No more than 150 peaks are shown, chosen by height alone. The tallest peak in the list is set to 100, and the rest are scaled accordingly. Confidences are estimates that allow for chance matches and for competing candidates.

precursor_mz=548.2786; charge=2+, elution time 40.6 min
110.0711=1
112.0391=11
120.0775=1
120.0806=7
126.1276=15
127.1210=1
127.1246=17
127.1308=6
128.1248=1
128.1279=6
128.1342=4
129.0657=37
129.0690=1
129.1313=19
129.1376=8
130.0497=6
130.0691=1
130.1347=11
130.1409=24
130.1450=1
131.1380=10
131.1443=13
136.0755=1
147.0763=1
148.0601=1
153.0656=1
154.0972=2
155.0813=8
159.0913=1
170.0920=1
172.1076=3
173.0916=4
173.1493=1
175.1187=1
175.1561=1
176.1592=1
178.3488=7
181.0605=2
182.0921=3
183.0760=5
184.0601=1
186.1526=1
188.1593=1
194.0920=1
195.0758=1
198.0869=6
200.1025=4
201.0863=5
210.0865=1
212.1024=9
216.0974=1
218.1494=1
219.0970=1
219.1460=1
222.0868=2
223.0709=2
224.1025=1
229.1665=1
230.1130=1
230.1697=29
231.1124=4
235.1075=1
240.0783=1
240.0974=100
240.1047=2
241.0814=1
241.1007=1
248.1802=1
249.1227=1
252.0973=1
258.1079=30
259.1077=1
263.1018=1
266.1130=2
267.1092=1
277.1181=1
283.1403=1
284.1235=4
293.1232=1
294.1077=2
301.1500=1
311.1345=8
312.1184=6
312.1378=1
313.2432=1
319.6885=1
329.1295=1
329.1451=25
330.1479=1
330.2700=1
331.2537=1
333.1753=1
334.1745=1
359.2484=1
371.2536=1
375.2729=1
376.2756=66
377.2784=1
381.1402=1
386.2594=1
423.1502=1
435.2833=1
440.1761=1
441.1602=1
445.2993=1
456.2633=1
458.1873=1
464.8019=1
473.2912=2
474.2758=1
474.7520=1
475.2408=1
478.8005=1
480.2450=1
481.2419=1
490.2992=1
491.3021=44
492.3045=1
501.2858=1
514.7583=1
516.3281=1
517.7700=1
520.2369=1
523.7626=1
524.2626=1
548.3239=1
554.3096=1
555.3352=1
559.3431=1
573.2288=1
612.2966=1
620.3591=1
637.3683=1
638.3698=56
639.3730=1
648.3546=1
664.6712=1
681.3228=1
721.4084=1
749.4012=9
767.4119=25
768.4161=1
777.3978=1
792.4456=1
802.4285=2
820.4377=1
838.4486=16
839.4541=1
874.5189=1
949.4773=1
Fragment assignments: immonium F at 120.0806, tag reporter at 126.1276, tag reporter at 127.1210, tag reporter at 127.1246, tag reporter at 127.1308, tag reporter at 128.1248, tag reporter at 128.1279, tag reporter at 128.1342, tag reporter at 129.1313, tag reporter at 129.1376, tag reporter at 130.1347, tag reporter at 130.1409, tag reporter at 130.1450, tag reporter at 131.1380, tag reporter at 131.1443, int(QA-CO) at 172.1076, int(AE-CO) at 173.0916, int(AE-H2O) at 183.0760, int(QA) at 200.1025, int(AE) at 201.0863, a2+ at 230.1130, cleaved tag at 230.1697, int(FD-CO) at 235.1075, b2-H2O+ at 240.0974, b2-NH3+ at 241.0814, b2-H2O+ isotope at 241.1007, int(EF-CO) at 249.1227, b2+ at 258.1079, int(EF-H2O) at 259.1077, int(FD) at 263.1018, int(EF) at 277.1181, a3+ at 301.1500, b3-H2O+ at 311.1345, b3-NH3+ at 312.1184, b3-H2O+ isotope at 312.1378, b3+ at 329.1451, b3+ isotope at 330.1479, y1-NH3+ at 359.2484, y1+ at 376.2756, y1+ isotope at 377.2784, b4-H2O+ at 440.1761, b4-NH3+ at 441.1602, b4+ at 458.1873, y2-H2O+ at 473.2912, y2-NH3+ at 474.2758, y6-H2O++ at 474.7520, y6-NH3++ at 475.2408, y2+ at 491.3021, y2+ isotope at 492.3045, y3-H2O+ at 620.3591, y3+ at 638.3698, y3+ isotope at 639.3730, y4-H2O+ at 749.4012, y4+ at 767.4119, y4+ isotope at 768.4161, y5-H2O+ at 820.4377, y5+ at 838.4486, y5+ isotope at 839.4541, y6-NH3+ at 949.4773
Call: [+42.0106]-SQAEFDK[+229.1629]
Probability: 99%
Modified residues: acetylation on the N-terminus and a TMT 6/10/11-plex tag on K7
Monoisotopic mass: 1094.5447 Da
Precursor mass error: -1.9 ppm
Intensity explained: 79%
Bonds covered: 5 of 6
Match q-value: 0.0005
Protein: Acyl-CoA-binding protein (Dbi, P31786)
Position in protein: 2-8

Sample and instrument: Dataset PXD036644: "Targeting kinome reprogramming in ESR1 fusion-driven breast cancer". Organisms in this study: Homo sapiens and Mus musculus. Sample details: material: patient-derived xenograft tumor; clinical group: ER-positive breast cancer; fraction: 05. The digesting enzyme was trypsin. Instrument: LTQ Orbitrap (fragmentation by HCD).